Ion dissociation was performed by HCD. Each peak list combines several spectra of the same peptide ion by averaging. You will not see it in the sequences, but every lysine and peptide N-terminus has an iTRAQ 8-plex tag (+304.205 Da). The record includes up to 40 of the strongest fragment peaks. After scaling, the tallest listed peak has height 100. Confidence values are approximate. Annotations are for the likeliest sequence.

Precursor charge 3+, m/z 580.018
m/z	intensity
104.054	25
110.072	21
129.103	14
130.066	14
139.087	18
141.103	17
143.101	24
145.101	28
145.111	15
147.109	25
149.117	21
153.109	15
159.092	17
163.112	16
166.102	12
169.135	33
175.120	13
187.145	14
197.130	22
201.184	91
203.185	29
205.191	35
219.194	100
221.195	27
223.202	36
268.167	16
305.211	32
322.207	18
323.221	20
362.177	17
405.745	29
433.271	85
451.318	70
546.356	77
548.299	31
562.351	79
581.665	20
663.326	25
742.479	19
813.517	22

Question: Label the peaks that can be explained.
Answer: 451.32 (y_1); 433.27 (b_1); 546.36 (b_2); 742.48 (b_4); 813.52 (b_5); 562.35 (y_2-H2O); 268.17 (PVA internal); 104.05 (M immonium); 305.21 (whole tag)

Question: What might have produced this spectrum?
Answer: QIPVAMTLEK
Probability correct: 0.99

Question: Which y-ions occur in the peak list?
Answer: y1.

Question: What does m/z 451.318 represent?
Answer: The peak at m/z 451.318 comes from y_1, that is, the last residue (K), charge 1+.

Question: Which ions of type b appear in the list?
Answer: b1, b2, b4 and b5.

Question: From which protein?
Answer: Homoserine kinase (thrB, P00547), residues 79 to 88.